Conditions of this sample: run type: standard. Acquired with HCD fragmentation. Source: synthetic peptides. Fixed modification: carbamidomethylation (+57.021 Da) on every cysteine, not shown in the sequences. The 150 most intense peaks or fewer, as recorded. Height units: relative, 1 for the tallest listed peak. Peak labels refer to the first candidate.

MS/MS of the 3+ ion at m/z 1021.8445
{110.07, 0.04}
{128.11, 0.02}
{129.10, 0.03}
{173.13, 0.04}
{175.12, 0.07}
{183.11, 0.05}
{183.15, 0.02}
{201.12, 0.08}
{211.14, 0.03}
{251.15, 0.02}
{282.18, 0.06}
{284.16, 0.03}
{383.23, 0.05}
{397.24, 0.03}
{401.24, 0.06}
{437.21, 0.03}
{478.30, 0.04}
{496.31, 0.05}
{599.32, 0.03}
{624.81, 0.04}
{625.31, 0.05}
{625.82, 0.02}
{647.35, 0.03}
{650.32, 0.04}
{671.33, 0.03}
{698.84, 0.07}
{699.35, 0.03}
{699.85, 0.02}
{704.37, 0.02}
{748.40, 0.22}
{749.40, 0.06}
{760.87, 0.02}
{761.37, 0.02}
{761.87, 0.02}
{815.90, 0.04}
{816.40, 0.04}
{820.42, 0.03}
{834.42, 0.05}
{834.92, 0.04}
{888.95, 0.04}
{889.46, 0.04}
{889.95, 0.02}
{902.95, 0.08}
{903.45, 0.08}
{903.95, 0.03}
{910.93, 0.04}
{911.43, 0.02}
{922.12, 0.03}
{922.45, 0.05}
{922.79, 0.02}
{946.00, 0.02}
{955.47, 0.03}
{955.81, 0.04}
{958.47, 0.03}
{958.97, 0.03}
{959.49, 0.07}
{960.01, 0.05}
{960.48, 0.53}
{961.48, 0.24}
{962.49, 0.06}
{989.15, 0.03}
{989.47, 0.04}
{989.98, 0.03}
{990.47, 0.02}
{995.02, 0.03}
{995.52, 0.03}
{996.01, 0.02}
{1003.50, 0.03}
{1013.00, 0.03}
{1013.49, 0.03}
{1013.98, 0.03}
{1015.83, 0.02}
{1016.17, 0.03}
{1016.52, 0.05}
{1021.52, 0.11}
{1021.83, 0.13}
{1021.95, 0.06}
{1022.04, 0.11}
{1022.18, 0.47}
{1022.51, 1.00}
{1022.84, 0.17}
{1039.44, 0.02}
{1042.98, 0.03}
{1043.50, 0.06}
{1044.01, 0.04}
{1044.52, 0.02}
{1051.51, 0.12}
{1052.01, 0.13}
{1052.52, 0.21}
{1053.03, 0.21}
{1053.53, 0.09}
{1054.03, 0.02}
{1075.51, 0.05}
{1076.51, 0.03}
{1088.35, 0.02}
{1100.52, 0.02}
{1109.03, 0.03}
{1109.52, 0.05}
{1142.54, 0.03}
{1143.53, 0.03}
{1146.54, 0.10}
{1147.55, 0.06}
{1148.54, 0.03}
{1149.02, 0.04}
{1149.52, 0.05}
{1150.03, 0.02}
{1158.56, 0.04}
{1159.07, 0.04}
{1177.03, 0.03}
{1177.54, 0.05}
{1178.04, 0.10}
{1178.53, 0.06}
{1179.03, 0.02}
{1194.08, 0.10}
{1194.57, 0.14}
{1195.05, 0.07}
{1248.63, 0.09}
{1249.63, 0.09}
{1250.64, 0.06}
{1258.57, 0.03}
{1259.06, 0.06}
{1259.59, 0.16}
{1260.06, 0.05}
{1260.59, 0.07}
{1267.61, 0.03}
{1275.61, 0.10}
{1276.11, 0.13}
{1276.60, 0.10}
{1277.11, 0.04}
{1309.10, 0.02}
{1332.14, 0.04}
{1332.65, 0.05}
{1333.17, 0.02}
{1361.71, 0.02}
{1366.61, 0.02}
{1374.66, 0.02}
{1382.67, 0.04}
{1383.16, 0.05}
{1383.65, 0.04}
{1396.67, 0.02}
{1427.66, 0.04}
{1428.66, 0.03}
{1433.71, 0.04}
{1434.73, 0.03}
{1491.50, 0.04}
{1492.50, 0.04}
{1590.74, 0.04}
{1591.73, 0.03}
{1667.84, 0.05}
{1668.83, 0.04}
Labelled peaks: 175.12 -> y1 +R, 647.35 -> y5, 748.40 -> y6 +T, 960.48 -> y8 +PD, 1075.51 -> y9 +D, 1146.54 -> y10 +A, 1396.67 -> y12 +HL, 698.84 -> y12(2+), 815.90 -> y14(2+) +PH, 958.47 -> y16(2+) +RE, 1051.51 -> y18(2+) +GE, 1109.03 -> y19(2+) +D, 1194.08 -> y21(2+) +GL, 1275.61 -> y22(2+) +Y, 1332.14 -> y23(2+) +L, 1382.67 -> y24(2+) +T, 201.12 -> b2 +VT, 401.24 -> b4 +VT, 1433.71 -> b13, 1667.84 -> b15 +PH, 834.42 -> b15(2+), 902.95 -> b16(2+) +H, 959.49 -> b17(2+) +L, 995.02 -> b18(2+) +A, 1052.52 -> b19(2+) +D, 1158.56 -> b21(2+) +PD, 1013.98 -> y17-18(2+), 1042.98 -> y18-17(2+), 1100.52 -> y19-17(2+), 183.11 -> b2-18, 282.18 -> b3-18, 383.23 -> b4-18, 496.31 -> b5-18, 173.13 -> a2, 1015.83 -> parent-18(3+), 251.15 -> HL internal, 437.21 -> HLAD internal, 671.33 -> PHHLAD internal, 110.07 -> immonium H, 749.40 -> y6 13C, 816.40 -> y14(2+) 13C, 834.92 -> b15(2+) 13C, 903.45 -> b16(2+) 13C, 903.95 -> b16(2+) 13C2, 958.97 -> y16(2+) 13C, 961.48 -> y8 13C, 995.52 -> b18(2+) 13C, 996.01 -> b18(2+) 13C2, 1016.17 -> parent-18(3+) 13C, 1052.01 -> y18(2+) 13C, 1053.03 -> b19(2+) 13C, 1053.53 -> b19(2+) 13C2, 1054.03 -> b19(2+) 13C3, 1076.51 -> y9 13C, 1147.55 -> y10 13C, 1159.07 -> b21(2+) 13C, 1194.57 -> y21(2+) 13C, 1276.11 -> y22(2+) 13C, 1276.60 -> y22(2+) 13C2, 1277.11 -> y22(2+) 13C3, 1332.65 -> y23(2+) 13C, 1668.83 -> b15 13C
Sequences that fit:
  VTVTLYGLDGEREPHHLADPDTPVFER (99%)
Modifications: none; Elemental formula: C136H207N37O44; Matched intensity: 46%; Cleavages seen: 17 of 26; Precursor neutral mass: 3062.512 Da; Residues the ladder does not order: V1-T2, G7-L8, G10-E11, R12-E13, P14-H15, P20-D21, P23-E26